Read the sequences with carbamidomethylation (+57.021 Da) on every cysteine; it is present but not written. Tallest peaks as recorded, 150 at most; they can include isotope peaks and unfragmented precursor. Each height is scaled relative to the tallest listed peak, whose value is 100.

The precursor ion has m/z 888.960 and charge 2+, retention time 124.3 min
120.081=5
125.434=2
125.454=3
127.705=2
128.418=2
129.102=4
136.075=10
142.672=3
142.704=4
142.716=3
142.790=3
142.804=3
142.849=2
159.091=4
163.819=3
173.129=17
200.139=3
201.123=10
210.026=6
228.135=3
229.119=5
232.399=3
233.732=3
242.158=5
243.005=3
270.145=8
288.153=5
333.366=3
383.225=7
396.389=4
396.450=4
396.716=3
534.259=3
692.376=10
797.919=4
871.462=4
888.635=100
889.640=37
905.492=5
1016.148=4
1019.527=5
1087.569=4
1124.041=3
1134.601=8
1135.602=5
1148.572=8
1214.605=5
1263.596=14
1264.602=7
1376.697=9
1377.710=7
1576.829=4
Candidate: TVSLLDENNVSSYLSK(+8)
Est. probability: 99%
Elemental formula: C70[13C]6H125N17[15N]2O29
Matched intensity: 35%
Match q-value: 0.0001
Species: Homo sapiens
Order not shown by the fragments: T1-V2, N9-V10, S11-L14, S15-K16
Marked peaks:
136.075  Imm-Y
173.129  a2+
201.123  b2+
229.119  int. LD
242.158  y2+
270.145  b3-H2O+
288.153  b3+
383.225  b4-H2O+
692.376  y6+
905.492  y8+
1019.527  y9+
1148.572  y10+
1263.596  y11+
1264.602  y11+ 13C
1376.697  y12+
1377.710  y12+ 13C
1576.829  y14+

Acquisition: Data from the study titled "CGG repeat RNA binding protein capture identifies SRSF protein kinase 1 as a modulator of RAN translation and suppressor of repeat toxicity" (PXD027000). Organism(s): Homo sapiens. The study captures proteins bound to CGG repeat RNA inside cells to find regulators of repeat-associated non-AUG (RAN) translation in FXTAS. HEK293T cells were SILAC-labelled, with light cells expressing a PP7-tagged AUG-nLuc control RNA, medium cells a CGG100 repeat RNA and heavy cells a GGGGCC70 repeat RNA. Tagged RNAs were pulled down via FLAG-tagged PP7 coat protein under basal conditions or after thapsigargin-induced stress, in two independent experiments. Sample conditions: strain: HEK293T; material: cells; extract: FLAG pull-down of PP7-tagged RNA. Digest: trypsin. Instrument used: Orbitrap Fusion. Fragmentation used: HCD.